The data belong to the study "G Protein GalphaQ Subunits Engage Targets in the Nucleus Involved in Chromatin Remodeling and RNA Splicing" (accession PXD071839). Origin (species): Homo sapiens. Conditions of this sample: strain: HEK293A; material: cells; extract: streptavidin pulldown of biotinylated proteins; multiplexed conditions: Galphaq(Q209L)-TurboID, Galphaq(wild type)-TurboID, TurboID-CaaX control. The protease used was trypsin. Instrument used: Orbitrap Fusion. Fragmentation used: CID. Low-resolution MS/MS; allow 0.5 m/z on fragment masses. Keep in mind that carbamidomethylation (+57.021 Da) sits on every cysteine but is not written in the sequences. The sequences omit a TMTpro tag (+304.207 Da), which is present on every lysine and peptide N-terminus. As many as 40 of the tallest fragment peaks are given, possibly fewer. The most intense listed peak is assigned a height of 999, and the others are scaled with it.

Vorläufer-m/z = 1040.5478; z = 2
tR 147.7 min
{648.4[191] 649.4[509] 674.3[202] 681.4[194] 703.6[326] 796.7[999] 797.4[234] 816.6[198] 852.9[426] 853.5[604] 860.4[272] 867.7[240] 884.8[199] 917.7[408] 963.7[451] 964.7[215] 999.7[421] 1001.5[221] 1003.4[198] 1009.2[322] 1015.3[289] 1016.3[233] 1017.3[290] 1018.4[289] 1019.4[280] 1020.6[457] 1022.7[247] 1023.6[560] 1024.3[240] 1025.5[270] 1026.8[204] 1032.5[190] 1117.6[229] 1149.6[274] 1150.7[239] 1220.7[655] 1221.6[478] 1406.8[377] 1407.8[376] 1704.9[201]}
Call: VAEVLFDAADANAIEEV
P(correct): 0.90
Alternatives: none in contention
Modified residues: only the fixed ones; Precursor error: +5.5 ppm; Intensity explained: 34%; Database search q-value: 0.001; From protein: Cytoplasmic dynein 1 heavy chain 1 (DYNC1H1, Q14204); Residues: 507-523; Observed mass: 2079.081 Da; Order not shown by the fragments: V1-V4, D7-A8, D10-A11, N12-I14, E15-V17
Annotation: y6+ = 674.3 | b4+ = 703.6 | b5+ = 816.6 | y8+ = 860.4 | b6+ = 963.7 | b6+ iso1 = 964.7 | y11+ = 1117.6 | b8+ = 1149.6 | b8+ iso1 = 1150.7 | b9+ = 1220.7 | b9+ iso1 = 1221.6 | b11+ = 1406.8 | b11+ iso1 = 1407.8 | b14+ = 1704.9